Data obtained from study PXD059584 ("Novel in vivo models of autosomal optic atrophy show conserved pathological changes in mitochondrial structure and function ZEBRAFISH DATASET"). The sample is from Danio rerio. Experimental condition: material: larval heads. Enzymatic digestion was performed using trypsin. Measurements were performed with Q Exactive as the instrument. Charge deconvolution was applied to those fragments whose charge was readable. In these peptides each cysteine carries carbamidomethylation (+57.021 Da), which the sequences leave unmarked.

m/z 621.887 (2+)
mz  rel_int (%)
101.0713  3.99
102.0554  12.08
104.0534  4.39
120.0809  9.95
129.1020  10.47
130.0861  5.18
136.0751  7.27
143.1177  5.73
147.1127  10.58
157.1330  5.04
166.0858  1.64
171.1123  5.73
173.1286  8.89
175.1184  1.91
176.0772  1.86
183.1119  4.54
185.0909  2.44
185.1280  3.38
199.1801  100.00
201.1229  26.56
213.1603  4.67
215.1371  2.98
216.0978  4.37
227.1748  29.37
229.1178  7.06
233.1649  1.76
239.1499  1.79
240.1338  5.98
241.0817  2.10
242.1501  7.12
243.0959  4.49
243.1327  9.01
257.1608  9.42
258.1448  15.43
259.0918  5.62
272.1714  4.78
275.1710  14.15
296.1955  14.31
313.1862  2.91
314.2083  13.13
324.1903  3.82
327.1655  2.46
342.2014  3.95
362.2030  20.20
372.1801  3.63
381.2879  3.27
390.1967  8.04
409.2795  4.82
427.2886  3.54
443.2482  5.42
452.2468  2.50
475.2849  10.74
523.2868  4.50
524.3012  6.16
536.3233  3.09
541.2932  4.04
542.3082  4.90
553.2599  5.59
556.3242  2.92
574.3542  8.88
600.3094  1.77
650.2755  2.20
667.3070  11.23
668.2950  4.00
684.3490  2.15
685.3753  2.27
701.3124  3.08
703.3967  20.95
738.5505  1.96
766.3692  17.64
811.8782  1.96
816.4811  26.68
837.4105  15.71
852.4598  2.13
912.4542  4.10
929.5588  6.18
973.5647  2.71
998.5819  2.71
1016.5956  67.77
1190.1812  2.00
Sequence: LISLLEVLSQK 99%
Intensity explained: 70%
Backbone bonds with an ion: 9 of 10
Organism: Danio rerio
Residues whose order the peaks leave open: none
Peak identities: Imm-Q = 101.0713 | Imm-E = 102.0554 | y1-H2O = 129.1020 | y1-NH3 = 130.0861 | y1 = 147.1127 | IS-CO internal = 173.1286 | IS-H2O internal = 183.1119 | a2 = 199.1801 | IS internal = 201.1229 | VL internal = 213.1603 | LE-CO internal = 215.1371 | SQ internal = 216.0978 | b2 = 227.1748 | EV internal = 229.1178 | LE internal = 243.1327 | y2-H2O = 257.1608 | y2-NH3 = 258.1448 | y2 = 275.1710 | b3-H2O = 296.1955 | b3 = 314.2083 | LEV-H2O internal = 324.1903 | LEV internal = 342.2014 | y3 = 362.2030 | b4-H2O = 409.2795 | b4 = 427.2886 | SLLE internal = 443.2482 | y4 = 475.2849 | y5 = 574.3542 | y6 = 703.3967 | y7 = 816.4811 | y8 = 929.5588 | y9-H2O = 998.5819 | y9 = 1016.5956